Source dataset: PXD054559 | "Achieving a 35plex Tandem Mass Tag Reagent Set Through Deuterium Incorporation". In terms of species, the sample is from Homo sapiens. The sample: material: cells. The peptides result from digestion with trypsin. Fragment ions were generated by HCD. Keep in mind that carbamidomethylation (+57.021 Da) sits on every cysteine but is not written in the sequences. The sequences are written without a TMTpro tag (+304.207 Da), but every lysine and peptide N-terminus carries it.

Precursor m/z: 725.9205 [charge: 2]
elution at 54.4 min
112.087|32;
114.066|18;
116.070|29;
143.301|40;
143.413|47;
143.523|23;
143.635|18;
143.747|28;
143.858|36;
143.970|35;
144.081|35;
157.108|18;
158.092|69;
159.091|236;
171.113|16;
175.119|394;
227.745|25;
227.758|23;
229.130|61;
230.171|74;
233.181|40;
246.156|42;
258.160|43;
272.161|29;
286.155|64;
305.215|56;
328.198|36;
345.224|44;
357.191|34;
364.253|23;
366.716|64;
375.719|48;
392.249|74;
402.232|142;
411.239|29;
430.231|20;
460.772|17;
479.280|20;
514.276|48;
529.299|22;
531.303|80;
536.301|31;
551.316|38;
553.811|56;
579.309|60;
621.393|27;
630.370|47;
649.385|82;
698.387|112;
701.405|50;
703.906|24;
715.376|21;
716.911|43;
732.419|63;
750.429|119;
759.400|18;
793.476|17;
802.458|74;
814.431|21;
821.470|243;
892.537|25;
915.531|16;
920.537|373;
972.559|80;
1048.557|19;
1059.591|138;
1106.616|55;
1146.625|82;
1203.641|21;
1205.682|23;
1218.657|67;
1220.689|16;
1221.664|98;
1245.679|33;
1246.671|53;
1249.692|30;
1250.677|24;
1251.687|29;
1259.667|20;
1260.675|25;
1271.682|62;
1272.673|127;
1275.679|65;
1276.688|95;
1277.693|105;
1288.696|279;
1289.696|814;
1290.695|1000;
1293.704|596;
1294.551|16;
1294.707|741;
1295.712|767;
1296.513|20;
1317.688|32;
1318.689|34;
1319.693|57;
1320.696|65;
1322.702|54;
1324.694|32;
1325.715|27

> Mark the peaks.
y1 = 175.12; y2 = 246.16; y3 = 345.22; y4 = 531.30; y5 = 630.37; y6 = 701.41; y7 = 802.46; y8 = 915.53; y9 = 972.56; y10 = 1059.59; b1 = 392.25; b2 = 479.28; b3 = 536.30; b4 = 649.39; b5 = 750.43; b6 = 821.47; b7 = 920.54; b8 = 1106.62; b9 = 1205.68; y1-18 = 157.11; y1-17 = 158.09; y2-17 = 229.13; y3-17 = 328.20; y4-17 = 514.28; b5-18 = 732.42; a1 = 364.25; a6 = 793.48; a7 = 892.54; precursor-18^2+ = 716.91; int(GLT) = 272.16; int(AVW) = 357.19; Imm-R-17 = 112.09; Imm-W = 159.09; cleaved tag = 305.22

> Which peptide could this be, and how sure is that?
SSGLTAVWVAR, probability 99%